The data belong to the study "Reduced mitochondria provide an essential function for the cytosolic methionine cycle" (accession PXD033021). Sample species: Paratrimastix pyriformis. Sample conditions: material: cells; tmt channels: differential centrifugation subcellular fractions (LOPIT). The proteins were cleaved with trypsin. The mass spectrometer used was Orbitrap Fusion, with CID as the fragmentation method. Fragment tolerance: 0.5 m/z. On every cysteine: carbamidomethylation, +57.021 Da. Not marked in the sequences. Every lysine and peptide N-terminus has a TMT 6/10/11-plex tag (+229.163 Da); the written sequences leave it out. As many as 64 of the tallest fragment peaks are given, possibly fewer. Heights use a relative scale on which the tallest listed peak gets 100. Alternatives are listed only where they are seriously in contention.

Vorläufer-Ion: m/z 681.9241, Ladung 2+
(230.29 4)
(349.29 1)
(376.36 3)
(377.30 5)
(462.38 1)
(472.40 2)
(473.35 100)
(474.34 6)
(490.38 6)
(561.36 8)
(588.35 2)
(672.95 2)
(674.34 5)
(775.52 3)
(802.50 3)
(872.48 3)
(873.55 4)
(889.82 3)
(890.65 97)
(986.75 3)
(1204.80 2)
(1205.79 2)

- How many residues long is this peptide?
  Number of residues: 8.

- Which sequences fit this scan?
  FLALTDPK (prob. 0.99)

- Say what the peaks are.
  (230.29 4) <?>
(349.29 1) <a1>
(376.36 3) <y1>
(377.30 5) <b1>
(462.38 1) <a2>
(472.40 2) <b2-H2O>
(473.35 100) <y2>
(474.34 6) <y2 isotope>
(490.38 6) <b2>
(561.36 8) <b3>
(588.35 2) <y3>
(672.95 2) <precursor-H2O(2+)>
(674.34 5) <b4>
(775.52 3) <b5>
(802.50 3) <y5>
(872.48 3) <b6-H2O>
(873.55 4) <y6>
(889.82 3) <?>
(890.65 97) <b6>
(986.75 3) <y7>
(1204.80 2) <?>
(1205.79 2) <?>

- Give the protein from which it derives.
  Endoplasmin (PAPYR_2601, A0ABQ8UPP2), residues 69 to 76.

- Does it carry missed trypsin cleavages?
  The peptide contains none.